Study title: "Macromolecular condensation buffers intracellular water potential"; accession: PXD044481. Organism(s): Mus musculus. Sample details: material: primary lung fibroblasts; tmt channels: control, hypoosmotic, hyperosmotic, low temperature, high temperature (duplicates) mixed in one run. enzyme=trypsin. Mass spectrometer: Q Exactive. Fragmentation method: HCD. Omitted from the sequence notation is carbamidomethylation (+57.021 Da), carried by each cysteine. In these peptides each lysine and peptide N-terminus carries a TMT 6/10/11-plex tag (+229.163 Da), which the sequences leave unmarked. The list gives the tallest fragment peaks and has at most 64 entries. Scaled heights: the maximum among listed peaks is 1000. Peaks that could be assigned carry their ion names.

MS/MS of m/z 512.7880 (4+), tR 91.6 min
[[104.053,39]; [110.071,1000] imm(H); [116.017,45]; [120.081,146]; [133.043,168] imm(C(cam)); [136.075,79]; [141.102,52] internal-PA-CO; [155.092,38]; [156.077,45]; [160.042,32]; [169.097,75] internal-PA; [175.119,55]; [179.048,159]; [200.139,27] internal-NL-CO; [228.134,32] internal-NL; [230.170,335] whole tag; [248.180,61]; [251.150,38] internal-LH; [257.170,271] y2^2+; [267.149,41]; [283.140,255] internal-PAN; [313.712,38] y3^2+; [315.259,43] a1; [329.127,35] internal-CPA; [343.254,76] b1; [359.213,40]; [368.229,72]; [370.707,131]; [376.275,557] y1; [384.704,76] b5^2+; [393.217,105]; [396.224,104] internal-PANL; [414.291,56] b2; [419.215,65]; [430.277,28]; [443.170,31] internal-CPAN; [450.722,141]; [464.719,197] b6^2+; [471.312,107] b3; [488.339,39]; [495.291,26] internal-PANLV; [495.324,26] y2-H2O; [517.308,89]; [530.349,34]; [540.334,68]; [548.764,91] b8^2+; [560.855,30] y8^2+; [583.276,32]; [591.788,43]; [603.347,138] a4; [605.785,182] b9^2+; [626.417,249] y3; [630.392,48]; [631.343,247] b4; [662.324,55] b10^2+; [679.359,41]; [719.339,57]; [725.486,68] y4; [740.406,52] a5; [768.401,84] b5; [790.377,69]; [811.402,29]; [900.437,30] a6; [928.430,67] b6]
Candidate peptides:
* IAGCHCPANLVLHK, very strong, 99%
Formula: C84[13C]8H152N24[15N]2O22S2
Error: +0.2 ppm
Intensity explained: 72%
Source protein: BMP-binding endothelial regulator protein (Bmper, Q8CJ69)
Position in protein: 660-673
Organism: Mus musculus
Observed mass: 2047.123 Da
Cleavage: one end was not made by the enzyme
Order taken from the database: P7-A8